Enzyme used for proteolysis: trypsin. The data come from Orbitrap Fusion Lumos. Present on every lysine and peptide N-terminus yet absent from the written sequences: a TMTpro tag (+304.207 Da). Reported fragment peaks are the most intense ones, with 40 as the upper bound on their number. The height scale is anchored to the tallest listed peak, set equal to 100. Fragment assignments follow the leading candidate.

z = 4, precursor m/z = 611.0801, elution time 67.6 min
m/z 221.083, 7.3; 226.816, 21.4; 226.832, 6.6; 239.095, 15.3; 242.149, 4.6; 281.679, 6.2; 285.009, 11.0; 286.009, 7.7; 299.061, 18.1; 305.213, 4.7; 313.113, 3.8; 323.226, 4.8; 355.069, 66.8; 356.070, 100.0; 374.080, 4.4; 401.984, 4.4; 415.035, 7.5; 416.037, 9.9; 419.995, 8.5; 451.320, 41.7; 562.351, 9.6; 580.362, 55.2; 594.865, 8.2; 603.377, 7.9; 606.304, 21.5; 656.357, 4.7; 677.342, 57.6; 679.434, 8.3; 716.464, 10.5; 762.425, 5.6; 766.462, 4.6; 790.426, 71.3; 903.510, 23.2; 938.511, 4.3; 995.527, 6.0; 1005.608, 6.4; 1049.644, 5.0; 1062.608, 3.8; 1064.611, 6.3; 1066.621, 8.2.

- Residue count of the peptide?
  It has 19 residues.

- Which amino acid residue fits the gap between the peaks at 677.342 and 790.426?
  Peak-to-peak difference 113.084; matches leucine or isoleucine (L/I), residue mass 113.084.

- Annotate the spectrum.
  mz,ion
451.32,y_1
580.36,y_2
679.43,y_3
766.46,y_4
938.51,y_6
995.53,y_7
606.30,b_3
677.34,b_4
790.43,b_5
903.51,b_6
562.35,y_2-18
281.68,y_2-18^2
242.15,int(LQ)
305.21,cleaved tag

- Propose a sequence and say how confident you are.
  EGDALLQGGSLTGN[Deamidated]GSVEK, probable

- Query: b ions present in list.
  b3, b4, b5 and b6.